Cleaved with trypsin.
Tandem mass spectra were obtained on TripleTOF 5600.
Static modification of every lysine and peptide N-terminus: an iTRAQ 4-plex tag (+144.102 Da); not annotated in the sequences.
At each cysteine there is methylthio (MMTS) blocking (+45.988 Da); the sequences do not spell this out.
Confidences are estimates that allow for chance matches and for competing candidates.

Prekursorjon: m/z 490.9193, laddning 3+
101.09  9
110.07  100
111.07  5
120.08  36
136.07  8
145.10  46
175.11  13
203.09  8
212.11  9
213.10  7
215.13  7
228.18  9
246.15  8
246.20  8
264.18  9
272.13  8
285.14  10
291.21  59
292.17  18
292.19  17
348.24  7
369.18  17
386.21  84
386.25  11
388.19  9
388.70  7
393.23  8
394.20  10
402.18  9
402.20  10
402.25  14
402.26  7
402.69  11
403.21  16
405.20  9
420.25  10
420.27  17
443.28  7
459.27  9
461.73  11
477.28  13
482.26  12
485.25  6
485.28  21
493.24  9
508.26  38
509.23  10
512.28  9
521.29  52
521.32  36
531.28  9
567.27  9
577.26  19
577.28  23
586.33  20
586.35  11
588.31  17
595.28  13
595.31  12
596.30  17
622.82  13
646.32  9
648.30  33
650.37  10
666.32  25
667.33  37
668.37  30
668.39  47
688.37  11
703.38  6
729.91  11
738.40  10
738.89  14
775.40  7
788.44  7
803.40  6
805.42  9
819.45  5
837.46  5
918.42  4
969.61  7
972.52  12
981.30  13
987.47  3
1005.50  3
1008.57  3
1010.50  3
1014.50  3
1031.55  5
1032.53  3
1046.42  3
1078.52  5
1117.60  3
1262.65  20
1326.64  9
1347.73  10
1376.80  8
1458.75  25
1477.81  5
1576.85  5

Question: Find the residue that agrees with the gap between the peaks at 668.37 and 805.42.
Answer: The separation is 137.05, consistent with histidine (H) at residue mass 137.06.

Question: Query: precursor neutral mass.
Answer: 1469.736 Da, found by subtracting 1.00728 from the m/z and multiplying the difference by 3.

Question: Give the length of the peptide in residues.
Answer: The peptide has 10 residues.

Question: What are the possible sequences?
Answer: FTDSAHFTEK
Assignment confidence: 99%

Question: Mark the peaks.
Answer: 291.21 y1 | 521.29 y3 | 668.37 y4 | 805.42 y5 | 403.21 y5^2 | 482.26 y7^2 | 1078.52 y8 | 292.17 b1 | 393.23 b2 | 508.26 b3 | 595.28 b4 | 666.32 b5 | 402.20 b6^2 | 402.25 y2-H2O | 650.37 y4-H2O | 577.28 b4-H2O | 648.30 b5-H2O | 264.18 a1 | 485.25 parent-NH3^3 | 120.08 imm(F)